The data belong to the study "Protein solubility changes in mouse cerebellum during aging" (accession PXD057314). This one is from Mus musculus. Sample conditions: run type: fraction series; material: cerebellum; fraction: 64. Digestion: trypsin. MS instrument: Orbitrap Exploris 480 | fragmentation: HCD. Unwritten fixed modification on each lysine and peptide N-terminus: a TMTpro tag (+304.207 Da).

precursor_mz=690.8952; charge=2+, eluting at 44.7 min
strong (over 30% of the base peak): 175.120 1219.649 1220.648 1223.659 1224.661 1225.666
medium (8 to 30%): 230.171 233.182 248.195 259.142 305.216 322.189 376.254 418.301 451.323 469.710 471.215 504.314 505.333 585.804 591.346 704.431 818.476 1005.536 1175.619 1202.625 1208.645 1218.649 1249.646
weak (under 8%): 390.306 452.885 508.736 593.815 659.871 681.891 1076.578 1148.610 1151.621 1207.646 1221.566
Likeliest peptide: AGASLNVSTTR
Estimated probability: 0.99
Error: +4.7 ppm; Matched intensity: 21%; Protein: Ankyrin repeat domain-containing protein 10 (Ankrd10, Q99LW0); Location: 79-89
Peak assignments: 175.120 y1 | 259.142 y2-NH3 | 305.216 intact tag | 376.254 b1 | 504.314 b3 | 591.346 b4 | 681.891 precursor-H2O^2 | 704.431 b5 | 818.476 b6 | 1005.536 y10